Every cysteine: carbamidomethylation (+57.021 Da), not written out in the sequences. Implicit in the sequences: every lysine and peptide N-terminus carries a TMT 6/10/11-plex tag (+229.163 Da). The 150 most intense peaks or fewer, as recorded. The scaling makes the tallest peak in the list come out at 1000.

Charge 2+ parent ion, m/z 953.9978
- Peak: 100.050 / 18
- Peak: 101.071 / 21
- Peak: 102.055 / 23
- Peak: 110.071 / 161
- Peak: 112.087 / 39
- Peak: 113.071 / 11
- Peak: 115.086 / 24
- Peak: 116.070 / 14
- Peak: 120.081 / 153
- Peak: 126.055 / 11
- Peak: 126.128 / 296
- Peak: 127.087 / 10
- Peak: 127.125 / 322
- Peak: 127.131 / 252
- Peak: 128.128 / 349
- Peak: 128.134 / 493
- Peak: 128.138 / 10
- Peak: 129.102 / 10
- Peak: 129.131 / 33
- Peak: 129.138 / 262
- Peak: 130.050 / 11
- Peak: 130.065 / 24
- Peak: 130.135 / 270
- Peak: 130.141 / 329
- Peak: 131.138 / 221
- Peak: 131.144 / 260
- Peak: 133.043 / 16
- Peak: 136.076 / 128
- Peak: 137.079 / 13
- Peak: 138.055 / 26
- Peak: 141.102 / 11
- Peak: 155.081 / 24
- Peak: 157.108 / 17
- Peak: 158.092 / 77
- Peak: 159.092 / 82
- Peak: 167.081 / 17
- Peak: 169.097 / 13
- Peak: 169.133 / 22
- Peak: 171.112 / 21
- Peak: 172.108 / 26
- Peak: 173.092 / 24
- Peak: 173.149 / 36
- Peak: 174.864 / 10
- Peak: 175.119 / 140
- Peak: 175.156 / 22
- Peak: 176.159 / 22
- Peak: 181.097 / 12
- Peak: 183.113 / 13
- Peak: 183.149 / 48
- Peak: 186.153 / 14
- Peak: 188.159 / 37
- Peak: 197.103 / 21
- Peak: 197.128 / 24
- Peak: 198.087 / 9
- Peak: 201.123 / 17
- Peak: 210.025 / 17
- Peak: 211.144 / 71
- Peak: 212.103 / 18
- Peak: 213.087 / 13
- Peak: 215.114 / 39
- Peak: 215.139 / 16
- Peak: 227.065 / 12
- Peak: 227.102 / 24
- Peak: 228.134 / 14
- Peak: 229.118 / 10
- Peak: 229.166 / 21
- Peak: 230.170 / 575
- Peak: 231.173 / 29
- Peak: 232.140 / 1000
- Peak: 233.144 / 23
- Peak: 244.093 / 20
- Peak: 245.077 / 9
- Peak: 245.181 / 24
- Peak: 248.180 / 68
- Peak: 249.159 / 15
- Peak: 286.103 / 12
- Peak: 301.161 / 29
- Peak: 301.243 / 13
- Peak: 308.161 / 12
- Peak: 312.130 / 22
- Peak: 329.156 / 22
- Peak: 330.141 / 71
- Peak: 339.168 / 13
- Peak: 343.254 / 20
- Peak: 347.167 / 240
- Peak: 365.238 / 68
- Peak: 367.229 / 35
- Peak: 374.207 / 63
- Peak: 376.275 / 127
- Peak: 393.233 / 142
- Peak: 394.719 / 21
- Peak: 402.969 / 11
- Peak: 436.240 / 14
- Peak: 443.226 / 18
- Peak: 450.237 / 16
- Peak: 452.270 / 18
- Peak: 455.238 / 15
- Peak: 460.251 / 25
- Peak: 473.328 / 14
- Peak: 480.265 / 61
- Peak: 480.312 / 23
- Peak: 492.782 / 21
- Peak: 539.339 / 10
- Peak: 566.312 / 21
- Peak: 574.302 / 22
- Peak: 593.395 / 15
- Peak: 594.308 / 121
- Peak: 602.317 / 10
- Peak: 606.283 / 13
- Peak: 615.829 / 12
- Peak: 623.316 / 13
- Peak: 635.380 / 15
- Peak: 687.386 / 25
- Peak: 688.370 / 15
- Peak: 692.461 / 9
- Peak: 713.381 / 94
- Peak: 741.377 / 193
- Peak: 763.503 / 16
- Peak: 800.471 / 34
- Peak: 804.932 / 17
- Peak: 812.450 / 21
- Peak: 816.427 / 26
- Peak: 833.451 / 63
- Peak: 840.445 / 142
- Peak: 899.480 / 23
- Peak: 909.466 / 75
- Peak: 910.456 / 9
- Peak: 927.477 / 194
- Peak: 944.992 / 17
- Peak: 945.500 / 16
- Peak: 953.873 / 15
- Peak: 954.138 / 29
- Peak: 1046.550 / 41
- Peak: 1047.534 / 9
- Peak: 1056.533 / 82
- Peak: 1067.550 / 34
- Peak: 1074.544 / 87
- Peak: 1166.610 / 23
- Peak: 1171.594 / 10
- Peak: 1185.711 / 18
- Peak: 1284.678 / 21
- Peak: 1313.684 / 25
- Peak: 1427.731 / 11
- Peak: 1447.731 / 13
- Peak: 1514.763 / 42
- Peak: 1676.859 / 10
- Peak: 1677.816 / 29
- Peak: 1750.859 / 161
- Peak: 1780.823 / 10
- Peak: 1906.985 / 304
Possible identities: {"YSNFVSFPLYLN[Deamidated]GR": 0.99}
Chemical formula: C88[13C]4H132N19[15N]O24; Monoisotopic mass: 1905.9828 Da; Precursor error: -0.9 ppm; Matched intensity: 80%; Backbone bonds with an ion: 13 of 13; Protein: Heat shock protein 75 kDa, mitochondrial (TRAP1, Q12931)
Explained peaks: y2 (232.140) | cleaved tag (230.170) | reporter ion (128.134) | reporter ion (128.128) | reporter ion (130.141) | reporter ion (127.125) | precursor (1906.985) | reporter ion (126.128) | reporter ion (130.135) | reporter ion (129.138) | reporter ion (131.144) | reporter ion (127.131) | y3 (347.167) | reporter ion (131.138) | b6 (927.477) | b4 (741.377) | Imm-F (120.081) | b1 (393.233) | b5 (840.445) | y1 (175.119) | Imm-Y (136.076) | b3 (594.308) | a4 (713.381) | b7 (1074.544) | b7-H2O (1056.533) | y1-NH3 (158.092) | b6-H2O (909.466) | y3-NH3 (330.141) | internal PL (211.144) | a1 (365.238) | y7 (833.451) | internal PLY (374.207) | b2 (480.265) | internal PL-CO (183.149) | y13 (1514.763) | a7 (1046.550) | Imm-R-NH3 (112.087) | y2-NH3 (215.114) | y9 (1067.550) | reporter ion (129.131) | cleaved tag 13C (231.173) | y7-NH3 (816.427) | y4 (460.251) | y11 (1313.684) | y10 (1166.610) | y2 13C (233.144) | a6 (899.480) | y3-H2O (329.156) | b9 (1284.678) | a5 (812.450) | a3 (566.312) | a2 (452.270) | y4-NH3 (443.226) | internal LN[Deamidated]-CO (201.123) | y1-H2O (157.108) | precursor-H2O^2 (944.992) | precursor-H2O^2 13C (945.500) | b10 (1447.731) | Imm-Y 13C (137.079) | y5-NH3 (606.283) | y5 (623.316) | y12 (1427.731) | internal LN[Deamidated] (229.118) | reporter ion (128.138) | internal PLYLN[Deamidated] (602.317) | b8 (1171.594) | b6-NH3 (910.456)

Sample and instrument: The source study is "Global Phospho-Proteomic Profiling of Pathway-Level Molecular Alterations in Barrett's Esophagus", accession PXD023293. Species of origin: Homo sapiens. Recorded for this sample: material: esophageal biopsy; multiplexed: Barrett's esophagus, paired adjacent normal and non-Barrett's control biopsies. The protein sample was treated with trypsin for digestion. For these measurements the instrument was Q Exactive HF-X. Fragments with a clear isotope pattern were recalculated as singly charged ions.